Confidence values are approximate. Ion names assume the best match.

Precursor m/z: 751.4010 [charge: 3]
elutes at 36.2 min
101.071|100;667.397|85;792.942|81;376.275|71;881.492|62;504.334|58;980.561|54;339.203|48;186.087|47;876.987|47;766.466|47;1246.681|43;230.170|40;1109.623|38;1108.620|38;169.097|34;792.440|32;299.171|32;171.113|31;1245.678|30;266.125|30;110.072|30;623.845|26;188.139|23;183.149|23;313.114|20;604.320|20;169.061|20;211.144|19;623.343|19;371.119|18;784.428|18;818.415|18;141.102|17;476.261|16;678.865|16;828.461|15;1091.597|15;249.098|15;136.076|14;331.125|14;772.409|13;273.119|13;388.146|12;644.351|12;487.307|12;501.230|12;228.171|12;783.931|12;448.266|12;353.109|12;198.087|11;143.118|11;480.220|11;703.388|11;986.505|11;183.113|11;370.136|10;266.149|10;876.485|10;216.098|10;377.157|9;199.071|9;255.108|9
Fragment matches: Imm-Q 101.071 | y3 667.397 | y1 376.275 | y5 881.492 | y2 504.334 | y6 980.561 | internal PLQ 339.203 | internal GQ 186.087 | y4 766.466 | y8 isotope 1246.681 | tag ion 230.170 | y7 isotope 1109.623 | y7 1108.620 | internal PA 169.097 | y11++ 792.440 | b3 299.171 | b2 171.113 | y8 1245.678 | internal QH 266.125 | Imm-H 110.072 | y8++ isotope 623.845 | internal PL-CO 183.149 | internal QSD-H2O 313.114 | internal PLQHQ 604.320 | internal PL 211.144 | y8++ 623.343 | y11-NH3++ isotope 784.428 | internal PA-CO 141.102 | internal PLQH 476.261 | y9-NH3++ 678.865 | y7-NH3 1091.597 | Imm-Y 136.076 | internal QSD 331.125 | internal GQS 273.119 | internal GQSD 388.146 | internal PAPLQH 644.351 | y2-NH3 487.307 | b5 501.230 | y11-NH3++ 783.931 | internal QS-H2O 198.087 | a2 143.118 | internal HQVD 480.220 | internal PLQHQV 703.388 | internal PAP 266.149 | y13++ 876.485 | internal QS 216.098 | internal GQS-H2O 255.108
Top candidate: LGQSDPAPLQHQVDVYQK(tmt)
Chance of being right: 99%
Modifications: a TMT 6/10/11-plex tag on K18
Monoisotopic mass: 2251.1800 Da
Bond coverage: 12 of 17
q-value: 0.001
Organism: Rattus norvegicus
Measured neutral mass: 2251.181 Da
Order taken from the database: L1-G2, S4-D5, P6-A7, P8-Q10

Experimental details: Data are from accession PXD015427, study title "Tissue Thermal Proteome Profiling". Sampled organism(s): Rattus norvegicus. Cleavage enzyme: trypsin. Tandem mass spectra were obtained on Q Exactive by means of HCD fragmentation.